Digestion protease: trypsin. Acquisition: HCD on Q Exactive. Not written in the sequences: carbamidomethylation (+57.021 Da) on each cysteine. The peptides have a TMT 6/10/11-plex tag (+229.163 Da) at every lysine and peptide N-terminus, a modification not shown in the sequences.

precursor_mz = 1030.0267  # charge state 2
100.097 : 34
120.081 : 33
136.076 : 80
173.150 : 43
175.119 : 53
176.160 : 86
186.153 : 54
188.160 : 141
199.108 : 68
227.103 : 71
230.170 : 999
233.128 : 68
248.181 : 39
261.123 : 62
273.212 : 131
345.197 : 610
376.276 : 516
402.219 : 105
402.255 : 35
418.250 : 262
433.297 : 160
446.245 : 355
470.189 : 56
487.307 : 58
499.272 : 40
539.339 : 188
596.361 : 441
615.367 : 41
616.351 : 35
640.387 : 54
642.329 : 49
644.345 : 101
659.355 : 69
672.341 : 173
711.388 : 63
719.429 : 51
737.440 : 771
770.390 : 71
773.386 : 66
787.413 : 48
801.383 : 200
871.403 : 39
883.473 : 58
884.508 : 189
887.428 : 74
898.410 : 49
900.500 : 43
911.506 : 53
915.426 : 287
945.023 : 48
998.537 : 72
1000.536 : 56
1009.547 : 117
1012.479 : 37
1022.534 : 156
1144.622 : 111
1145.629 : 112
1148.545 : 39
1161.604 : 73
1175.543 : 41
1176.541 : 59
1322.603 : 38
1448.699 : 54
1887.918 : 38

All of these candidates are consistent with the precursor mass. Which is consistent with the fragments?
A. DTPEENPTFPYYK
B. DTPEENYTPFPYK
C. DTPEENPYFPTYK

C. The number of matched b and y ions is 9 for A, 8 for B and 14 for C.

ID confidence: 0.99
Annotation: 376.276 -> y1 | 539.339 -> y2 | 640.387 -> y3 | 737.440 -> y4 | 884.508 -> y5 | 1144.622 -> y7 | 345.197 -> b1 | 446.245 -> b2 | 672.341 -> b4 | 801.383 -> b5 | 915.426 -> b6 | 1012.479 -> b7 | 1175.543 -> b8 | 1322.603 -> b9 | 719.429 -> y4-18 | 418.250 -> a2 | 644.345 -> a4 | 773.386 -> a5 | 887.428 -> a6 | 199.108 -> int. TP | 227.103 -> int. PE | 233.128 -> int. PY-28 | 261.123 -> int. PY | 470.189 -> int. PEEN | 120.081 -> immonium F | 136.076 -> immonium Y | 230.170 -> intact tag | 1145.629 -> y7 M+1 | 1176.541 -> b8 M+1